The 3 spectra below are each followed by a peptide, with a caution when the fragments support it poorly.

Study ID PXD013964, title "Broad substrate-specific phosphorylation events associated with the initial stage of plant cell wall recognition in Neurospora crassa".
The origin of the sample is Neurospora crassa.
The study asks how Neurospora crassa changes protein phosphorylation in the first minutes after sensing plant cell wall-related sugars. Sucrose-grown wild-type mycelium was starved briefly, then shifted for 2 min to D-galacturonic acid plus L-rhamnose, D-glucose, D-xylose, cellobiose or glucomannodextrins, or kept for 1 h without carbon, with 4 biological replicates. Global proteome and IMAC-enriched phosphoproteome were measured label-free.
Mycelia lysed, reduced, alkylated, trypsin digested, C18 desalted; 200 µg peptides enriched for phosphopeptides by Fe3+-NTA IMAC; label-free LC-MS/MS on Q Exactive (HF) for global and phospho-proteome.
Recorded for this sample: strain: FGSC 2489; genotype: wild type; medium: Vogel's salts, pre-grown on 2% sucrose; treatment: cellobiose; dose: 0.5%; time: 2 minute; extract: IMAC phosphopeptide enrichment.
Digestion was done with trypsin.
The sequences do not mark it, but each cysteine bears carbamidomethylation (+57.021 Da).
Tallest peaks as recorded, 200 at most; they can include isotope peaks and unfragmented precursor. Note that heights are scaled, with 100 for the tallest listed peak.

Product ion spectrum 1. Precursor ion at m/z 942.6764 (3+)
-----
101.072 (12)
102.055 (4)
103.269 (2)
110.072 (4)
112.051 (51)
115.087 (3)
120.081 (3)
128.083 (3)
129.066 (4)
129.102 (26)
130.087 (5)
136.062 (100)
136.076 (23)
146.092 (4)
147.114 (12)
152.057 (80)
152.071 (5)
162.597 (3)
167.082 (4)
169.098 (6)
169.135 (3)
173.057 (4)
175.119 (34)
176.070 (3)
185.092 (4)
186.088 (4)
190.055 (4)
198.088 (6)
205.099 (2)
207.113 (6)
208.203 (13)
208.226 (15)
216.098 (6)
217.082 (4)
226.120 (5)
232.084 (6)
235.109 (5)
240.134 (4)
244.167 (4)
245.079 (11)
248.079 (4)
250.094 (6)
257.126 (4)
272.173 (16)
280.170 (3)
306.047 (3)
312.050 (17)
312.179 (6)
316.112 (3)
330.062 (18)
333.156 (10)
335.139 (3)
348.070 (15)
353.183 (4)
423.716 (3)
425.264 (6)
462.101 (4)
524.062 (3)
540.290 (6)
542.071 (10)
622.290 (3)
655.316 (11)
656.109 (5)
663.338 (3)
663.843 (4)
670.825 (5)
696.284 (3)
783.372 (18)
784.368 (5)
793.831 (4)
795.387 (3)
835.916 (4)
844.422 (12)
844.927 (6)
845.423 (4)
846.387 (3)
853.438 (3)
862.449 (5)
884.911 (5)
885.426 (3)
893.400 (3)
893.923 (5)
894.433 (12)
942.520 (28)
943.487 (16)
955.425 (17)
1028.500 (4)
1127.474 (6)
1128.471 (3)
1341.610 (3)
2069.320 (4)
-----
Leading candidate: GASYS(ph)S(ph)ENGQVVDEDGDGDGADDLHR picked at isotope +1, low; alternatively GASY(ph)SS(ph)ENGQVVDEDGDGDGADDLHR picked at isotope +1, very low; alternatively GASY(ph)S(ph)SENGQVVDEDGDGDGADDLHR picked at isotope +1, very low; alternatively GASY(ph)S(ph)SEN(deam)GQVVDEDGDGDGADDLHR, very low
Explained peaks, assuming the first: 101.072 a2, 102.055 imm E, 110.072 imm H, 129.066 b2, 136.076 imm Y, 175.119 y1, 198.088 b3-H2O, 216.098 b3, 312.179 y2, 425.264 y3, 540.290 y4, 655.316 y5, 783.372 y7, 955.425 y9, 1127.474 y11, 1128.471 y11 isotope

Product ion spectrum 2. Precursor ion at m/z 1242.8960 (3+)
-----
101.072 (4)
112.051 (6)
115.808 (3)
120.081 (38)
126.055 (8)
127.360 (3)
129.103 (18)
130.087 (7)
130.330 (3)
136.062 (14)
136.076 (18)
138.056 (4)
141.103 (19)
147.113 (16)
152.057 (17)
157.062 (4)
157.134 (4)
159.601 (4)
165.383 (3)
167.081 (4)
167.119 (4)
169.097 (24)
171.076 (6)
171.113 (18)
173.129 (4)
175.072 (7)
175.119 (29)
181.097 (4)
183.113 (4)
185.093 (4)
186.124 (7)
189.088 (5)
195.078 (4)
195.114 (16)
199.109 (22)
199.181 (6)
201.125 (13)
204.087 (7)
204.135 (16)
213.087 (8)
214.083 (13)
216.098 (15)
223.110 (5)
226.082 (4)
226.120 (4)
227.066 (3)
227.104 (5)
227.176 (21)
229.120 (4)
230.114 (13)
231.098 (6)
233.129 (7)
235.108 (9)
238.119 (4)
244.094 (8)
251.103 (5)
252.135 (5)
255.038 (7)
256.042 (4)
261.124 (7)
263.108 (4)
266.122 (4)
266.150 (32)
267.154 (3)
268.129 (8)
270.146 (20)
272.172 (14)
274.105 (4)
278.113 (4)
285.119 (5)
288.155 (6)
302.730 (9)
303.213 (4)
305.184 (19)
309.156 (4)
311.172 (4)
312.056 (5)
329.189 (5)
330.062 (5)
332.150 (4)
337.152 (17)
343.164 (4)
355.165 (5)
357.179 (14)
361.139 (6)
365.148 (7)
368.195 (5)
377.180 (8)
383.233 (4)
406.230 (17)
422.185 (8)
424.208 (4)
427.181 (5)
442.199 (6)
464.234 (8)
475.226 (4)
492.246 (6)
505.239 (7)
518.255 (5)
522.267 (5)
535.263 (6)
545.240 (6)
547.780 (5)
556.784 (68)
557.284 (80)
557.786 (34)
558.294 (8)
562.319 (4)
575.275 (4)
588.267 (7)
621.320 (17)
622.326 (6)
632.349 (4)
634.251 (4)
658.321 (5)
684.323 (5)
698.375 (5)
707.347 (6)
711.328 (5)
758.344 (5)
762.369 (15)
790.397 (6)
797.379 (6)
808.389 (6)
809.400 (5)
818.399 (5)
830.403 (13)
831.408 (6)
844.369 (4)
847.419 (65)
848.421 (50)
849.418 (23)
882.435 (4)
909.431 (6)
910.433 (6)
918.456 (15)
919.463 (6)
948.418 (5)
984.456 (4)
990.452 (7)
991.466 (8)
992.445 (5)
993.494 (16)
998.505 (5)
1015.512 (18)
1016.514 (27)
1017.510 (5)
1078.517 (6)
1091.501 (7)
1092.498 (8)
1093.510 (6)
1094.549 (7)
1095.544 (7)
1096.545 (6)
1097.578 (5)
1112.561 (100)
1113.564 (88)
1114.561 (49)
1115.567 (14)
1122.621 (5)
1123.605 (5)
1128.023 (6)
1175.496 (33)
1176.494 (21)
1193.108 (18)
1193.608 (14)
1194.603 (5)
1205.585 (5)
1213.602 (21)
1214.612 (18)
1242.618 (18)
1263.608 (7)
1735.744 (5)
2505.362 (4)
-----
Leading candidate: SSISYNPAAQQDSQTPASSAPAS(ph)HAPTPVSTSFNNK picked at isotope +1, very low; alternatively SSISYNPAAQQDSQTPASS(ph)APASHAPTPVSTSFNNK picked at isotope +1, very low; alternatively SSISYNPAAQQDSQTPASSAPASHAPT(ph)PVSTSFNNK picked at isotope +1, very low; alternatively SSISYNPAAQQDSQTPAS(ph)SAPASHAPTPVSTSFNNK picked at isotope +1, very low
These differ only in where the modification sits.
Explained peaks, assuming the first: 101.072 imm Q, 120.081 imm F, 129.103 y1-H2O, 130.087 y1-NH3, 136.076 imm Y, 147.113 y1, 157.062 b2-H2O, 175.072 b2, 270.146 b3-H2O, 288.155 b3, 357.179 b4-H2O, 505.239 y4-NH3, 522.267 y4, 547.780 y10++, 797.379 y7, 990.452 y19++, 993.494 y9, 1094.549 y10, 1095.544 y10 isotope, 1096.545 y10 2nd isotope

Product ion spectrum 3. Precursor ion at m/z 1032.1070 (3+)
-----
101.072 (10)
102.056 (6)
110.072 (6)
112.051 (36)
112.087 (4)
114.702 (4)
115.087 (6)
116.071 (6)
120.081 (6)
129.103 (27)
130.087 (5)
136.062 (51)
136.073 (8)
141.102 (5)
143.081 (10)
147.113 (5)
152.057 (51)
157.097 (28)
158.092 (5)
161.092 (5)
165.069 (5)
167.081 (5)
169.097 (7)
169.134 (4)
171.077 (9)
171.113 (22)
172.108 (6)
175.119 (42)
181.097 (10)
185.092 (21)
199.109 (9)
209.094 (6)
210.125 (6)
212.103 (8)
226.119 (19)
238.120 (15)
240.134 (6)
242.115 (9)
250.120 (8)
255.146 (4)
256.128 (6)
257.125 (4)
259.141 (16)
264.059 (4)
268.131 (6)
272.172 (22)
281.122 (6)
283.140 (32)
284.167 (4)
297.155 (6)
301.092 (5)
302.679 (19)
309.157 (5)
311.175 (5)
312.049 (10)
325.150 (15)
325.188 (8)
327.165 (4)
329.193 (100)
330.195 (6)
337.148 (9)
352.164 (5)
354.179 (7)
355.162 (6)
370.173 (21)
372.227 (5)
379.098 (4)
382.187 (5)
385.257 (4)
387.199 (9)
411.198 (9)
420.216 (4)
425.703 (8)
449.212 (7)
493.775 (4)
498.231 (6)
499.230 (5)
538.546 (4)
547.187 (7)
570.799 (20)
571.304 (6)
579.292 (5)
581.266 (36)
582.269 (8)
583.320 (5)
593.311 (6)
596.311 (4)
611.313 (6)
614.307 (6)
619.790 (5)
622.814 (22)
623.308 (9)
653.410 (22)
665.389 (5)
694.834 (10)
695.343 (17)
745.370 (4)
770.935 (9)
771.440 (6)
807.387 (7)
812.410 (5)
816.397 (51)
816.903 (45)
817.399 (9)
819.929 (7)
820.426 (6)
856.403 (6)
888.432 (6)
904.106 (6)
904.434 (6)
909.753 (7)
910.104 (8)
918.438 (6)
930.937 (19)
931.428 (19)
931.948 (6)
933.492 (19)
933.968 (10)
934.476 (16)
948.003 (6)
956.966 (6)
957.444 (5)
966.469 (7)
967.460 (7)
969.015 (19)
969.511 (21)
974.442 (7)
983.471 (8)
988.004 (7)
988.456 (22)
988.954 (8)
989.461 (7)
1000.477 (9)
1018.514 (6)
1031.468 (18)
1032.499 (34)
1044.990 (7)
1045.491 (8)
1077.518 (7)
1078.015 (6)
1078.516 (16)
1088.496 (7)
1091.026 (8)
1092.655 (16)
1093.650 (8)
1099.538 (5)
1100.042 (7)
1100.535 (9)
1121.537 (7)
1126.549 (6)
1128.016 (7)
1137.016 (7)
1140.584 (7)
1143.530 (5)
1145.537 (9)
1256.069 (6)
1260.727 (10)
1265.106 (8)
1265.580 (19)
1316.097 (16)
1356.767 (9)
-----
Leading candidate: ST(ph)PTGS(ph)LNSLDNDGSVGSPEQQNYGRPR picked at isotope +1, low; alternatively S(ph)TPTGS(ph)LNSLDNDGSVGSPEQQNYGRPR picked at isotope +1, very low; alternatively ST(ph)PT(ph)GSLNSLDNDGSVGSPEQQNYGRPR picked at isotope +1, very low; alternatively S(ph)TPT(ph)GSLNSLDNDGSVGSPEQQNYGRPR picked at isotope +1, very low
These differ only in where the modification sits.
From protein: Cell polarity protein (NCU00622, Q7SI30)
Explained peaks, assuming the first: 101.072 imm Q, 102.056 imm E, 112.087 imm R-NH3, 136.073 imm Y, 158.092 y1-NH3, 171.077 b2-H3PO4, 175.119 y1, 255.146 y2-NH3, 268.131 b3-H3PO4, 272.172 y2, 614.307 y10-NH3++, 622.814 y10++, 694.834 y12++, 745.370 y6-NH3, 807.387 y15-H2O++, 816.397 y15++, 816.903 y15++ isotope, 817.399 y15++ 2nd isotope, 930.937 y17++, 988.456 y18++, 988.954 y18++ isotope, 989.461 y18++ 2nd isotope, 1018.514 y8, 1044.990 y19++, 1045.491 y19++ isotope, 1088.496 y20++, 1137.016 y21-NH3++, 1145.537 y21++, 1265.106 y24-H3PO4++